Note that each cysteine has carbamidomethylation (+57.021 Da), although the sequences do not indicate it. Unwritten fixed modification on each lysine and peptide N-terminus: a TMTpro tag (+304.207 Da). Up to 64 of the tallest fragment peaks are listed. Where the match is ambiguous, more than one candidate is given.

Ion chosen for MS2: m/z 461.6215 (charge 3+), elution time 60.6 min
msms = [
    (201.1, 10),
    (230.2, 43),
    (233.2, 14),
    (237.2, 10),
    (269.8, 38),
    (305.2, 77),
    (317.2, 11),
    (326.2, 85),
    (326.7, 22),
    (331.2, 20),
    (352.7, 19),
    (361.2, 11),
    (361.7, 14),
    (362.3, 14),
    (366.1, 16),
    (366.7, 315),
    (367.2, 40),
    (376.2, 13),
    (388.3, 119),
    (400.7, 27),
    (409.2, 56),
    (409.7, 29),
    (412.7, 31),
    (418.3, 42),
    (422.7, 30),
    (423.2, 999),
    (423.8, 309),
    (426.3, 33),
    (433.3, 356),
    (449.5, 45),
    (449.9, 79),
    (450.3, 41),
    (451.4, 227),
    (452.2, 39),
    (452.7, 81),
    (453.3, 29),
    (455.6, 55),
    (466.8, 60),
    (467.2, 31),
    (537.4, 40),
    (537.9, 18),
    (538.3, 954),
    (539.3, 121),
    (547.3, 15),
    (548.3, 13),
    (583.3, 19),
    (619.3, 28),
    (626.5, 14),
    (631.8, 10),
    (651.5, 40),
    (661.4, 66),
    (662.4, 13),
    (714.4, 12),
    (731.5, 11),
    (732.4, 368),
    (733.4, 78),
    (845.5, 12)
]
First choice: ELNAISK, 0.99
Formula: C49[13C]14H109N11[15N]4O18; Error: +0.0 ppm; Explained intensity: 70%; Backbone bonds with an ion: 4 of 6; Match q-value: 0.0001; Source protein: Small secreted protein (KY5_4363, A0A291QCF2); Residues: 117-123; Precursor neutral mass: 1381.843 Da; Residues the ladder does not order: E1-N3
What each peak is: {"y2^2+": 269.8, "y3^2+": 326.2, "b4^2+": 366.7, "b5^2+": 423.2, "y1-18": 433.3, "y1": 451.4, "y1 iso1": 452.2, "y2": 538.3, "y2 iso1": 539.3, "y3": 651.5, "b3": 661.4, "b3 iso1": 662.4, "b4": 732.4, "b4 iso1": 733.4, "b5": 845.5}

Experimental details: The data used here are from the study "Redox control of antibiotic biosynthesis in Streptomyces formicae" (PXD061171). The sample is from Streptomyces formicae. Sample details: material: whole-cell biomass; medium: SFM agar; time: 5 days growth. The protein sample was treated with trypsin for digestion. Setup: Orbitrap Eclipse, CID. Fragment masses are of low resolution, good to about 0.5 m/z.